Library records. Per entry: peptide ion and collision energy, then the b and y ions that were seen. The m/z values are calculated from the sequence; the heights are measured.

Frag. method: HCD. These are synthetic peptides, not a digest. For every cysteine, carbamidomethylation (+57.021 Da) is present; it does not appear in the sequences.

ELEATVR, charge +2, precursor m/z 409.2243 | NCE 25
175.12 250 y1+
243.13 140 b2+
274.19 270 y2+
288.16 30 y5++
344.70 40 y6++
372.18 20 b3+
375.24 629 y3+
446.27 899 y4+
575.31 999 y5+
688.40 30 y6+

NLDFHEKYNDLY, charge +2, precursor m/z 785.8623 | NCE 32
182.08 330 y1+
228.13 999 b2+
295.17 250 y2+
343.16 649 b3+
490.23 80 b4+
524.25 130 b8++
541.25 100 y8++
581.27 200 b9++
614.79 60 y9++
627.29 280 b5+
638.78 819 b10++
672.30 150 y10++
695.33 150 b11++
728.84 30 y11++
756.33 340 b6+
815.39 200 y6+
884.43 230 b7+
944.44 200 y7+
1047.49 270 b8+
1081.49 290 y8+
1161.53 130 b9+
1228.56 120 y9+
1276.56 250 b10+
1343.59 170 y10+
1389.64 40 b11+

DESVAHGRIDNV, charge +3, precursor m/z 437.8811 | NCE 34
118.09 390 y1+
232.13 70 y2+
245.08 609 b2+
332.11 140 b3+
405.71 999 y7++
426.70 40 b8++
441.23 649 y8++
460.24 20 y4+
483.24 50 b9++
490.77 160 y9++
534.28 529 y10++
540.76 180 b10++
597.78 50 b11++
616.34 30 y5+
639.27 10 b6+
673.36 549 y6+
810.42 280 y7+
881.46 350 y8+
980.53 10 y9+

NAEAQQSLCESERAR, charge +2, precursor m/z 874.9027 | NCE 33
175.12 400 y1+
186.09 549 b2+
246.16 210 y2+
315.13 470 b3+
386.17 300 b4+
402.26 290 y3+
510.75 20 y8++
554.26 100 y9++
618.33 280 y5+
642.28 110 b6+
682.32 130 y11++
717.84 999 y12++
729.32 50 b7+
747.37 20 y6+
782.36 240 y13++
817.88 200 y14++
842.40 20 b8+
907.41 100 y7+
1002.43 20 b9+
1020.49 60 y8+
1107.52 110 y9+
1235.58 70 y10+
1363.64 30 y11+
1503.65 20 b13+
1574.69 60 b14+

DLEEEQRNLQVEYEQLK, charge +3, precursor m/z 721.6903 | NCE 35
147.11 407 y1+
229.12 999 b2+
260.20 333 y2+
358.16 185 b3+
388.26 222 y3+
450.71 37 b7++
487.20 74 b4+
507.73 37 b8++
517.30 185 y4+
564.27 111 b9++
628.30 37 b10++
680.36 296 y5+
710.38 74 y11++
774.41 148 y12++
809.40 333 y6+
838.93 148 y13++
900.41 74 b7+
903.46 259 y14++
908.47 296 y7+
967.98 222 y15++
1014.45 148 b8+
1036.53 74 y8+
1127.53 111 b9+
1255.59 74 b10+

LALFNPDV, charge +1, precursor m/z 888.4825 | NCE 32
185.13 320 b2+
233.11 70 y2+
298.21 400 b3+
330.17 999 y3+
444.21 270 y4+
445.28 80 b4+
559.32 120 b5+
591.28 20 y5+
656.38 10 b6+
771.40 10 b7+

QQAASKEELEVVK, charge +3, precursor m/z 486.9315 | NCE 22
147.11 70 y1+
246.18 30 y2+
257.12 60 b2+
294.19 40 y5++
345.25 40 y3+
423.23 20 y7++
474.29 100 y4+
530.80 509 y9++
566.32 509 y10++
587.38 100 y5+
601.83 999 y11++
607.31 20 b11++
614.33 10 b6+
656.84 20 b12++
665.86 40 y12++
716.42 70 y6+
845.46 50 y7+

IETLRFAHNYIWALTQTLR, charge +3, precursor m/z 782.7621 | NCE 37
175.12 220 y1+
243.13 140 b2+
288.20 20 y2+
344.18 30 b3+
389.25 30 y3+
416.24 30 b7++
484.77 480 b8++
517.31 70 y4+
541.79 999 b9++
613.37 70 b5+
618.36 180 y5+
623.32 220 b10++
679.86 30 b11++
731.44 270 y6+
760.44 50 b6+
802.48 440 y7+
808.42 50 b13++
831.47 400 b7+
968.53 180 b8+
988.56 899 y8+
1002.05 20 y16++
1052.58 30 y17++
1082.57 80 b9+
1101.64 250 y9+
1117.10 50 y18++
1245.64 30 b10+
1264.70 70 y10+
1358.72 40 b11+
1378.75 30 y11+

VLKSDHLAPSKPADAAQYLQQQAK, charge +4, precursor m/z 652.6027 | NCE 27
147.11 156 y1+
213.16 281 b2+
218.15 156 y2+
301.67 62 y5++
340.69 187 b6++
346.21 187 y3+
358.21 156 y6++
397.23 375 b7++
432.75 749 b8++
439.74 219 y7++
474.27 312 y4+
481.28 31 b9++
487.27 62 b14+++
503.77 94 y8++
510.95 94 b15+++
534.63 250 b16+++
543.31 31 b5+
577.31 624 b17+++
588.84 31 b11++
602.33 999 y5+
631.67 281 b18+++
669.36 62 b19+++
680.37 312 b6+
712.05 62 b20+++
715.41 968 y6+
730.40 94 b14++
756.39 62 y21+++
765.92 125 b15++
780.41 31 y14++
793.46 62 b7+
799.08 406 y22+++
801.44 562 b16++
836.78 125 y23+++
864.49 343 b8+
865.47 843 b17++
872.45 593 y16++
878.47 905 y7+
907.97 219 y17++
947.00 375 b18++
964.52 62 y18++
1003.54 62 b19++
1006.53 187 y8+
1067.57 62 b20++
1077.57 62 y9+
1148.61 31 y10+
1431.72 62 y13+

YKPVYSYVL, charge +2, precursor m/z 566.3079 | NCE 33
132.10 999 y1+
231.17 539 y2+
292.17 300 b2+
369.69 30 b6++
451.23 30 b7++
488.29 90 b4+
651.35 120 b5+
738.38 629 b6+
840.45 40 y7+
901.45 819 b7+
1000.51 170 b8+

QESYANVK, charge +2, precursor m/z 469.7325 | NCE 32
147.11 370 y1+
246.18 280 y2+
258.11 70 b2+
297.67 70 y5++
341.18 40 y6++
360.22 270 y3+
431.26 999 y4+
594.32 340 y5+
681.36 719 y6+
810.40 100 y7+

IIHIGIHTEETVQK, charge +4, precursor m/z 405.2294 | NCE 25
147.11 170 y1+
187.62 30 y3++
227.18 50 b2+
238.15 20 y4++
275.17 160 y2+
295.85 30 b8+++
338.86 30 b9+++
364.23 320 b3+
374.24 200 y3+
381.88 20 b10+++
392.75 70 b7++
417.71 30 y7++
443.27 50 b8++
464.58 509 y12+++
475.29 140 y4+
477.32 40 b4+
486.24 120 y8++
491.27 20 b13+++
502.28 999 y13+++
507.79 180 b9++
534.34 40 b5+
542.79 20 y9++
571.30 220 y10++
572.31 430 b10++
604.33 120 y5+
622.84 180 b11++
627.84 460 y11++
647.42 50 b6+
696.37 80 y12++
733.37 80 y6+
784.48 30 b7+
834.42 100 y7+
885.53 10 b8+

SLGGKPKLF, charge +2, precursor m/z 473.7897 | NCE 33
166.09 310 y1+
201.12 310 b2+
258.14 30 b3+
279.17 80 y2+
315.17 20 b4+
345.22 10 y6++
373.73 180 y7++
391.25 40 b8++
407.27 40 y3+
430.27 120 y8++
443.26 30 b5+
504.32 500 y4+
540.31 10 b6+
632.41 40 y5+
668.41 60 b7+
689.43 60 y6+
746.46 999 y7+
781.49 50 b8+
859.54 10 y8+

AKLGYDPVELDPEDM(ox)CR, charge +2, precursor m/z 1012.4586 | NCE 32
175.12 42 y1+
200.14 270 b2+
313.22 166 b3+
370.24 42 b4+
482.18 177 y3+
533.31 114 b5+
597.21 31 y4+
648.34 749 b6+
823.31 999 y6+
844.46 114 b8+
938.33 177 y7+
973.50 42 b9+
1051.42 166 y8+
1086.58 42 b10+
1180.46 146 y9+
1201.61 270 b11+
1279.53 31 y10+
1376.58 593 y11+
1491.61 114 y12+
1711.69 42 y14+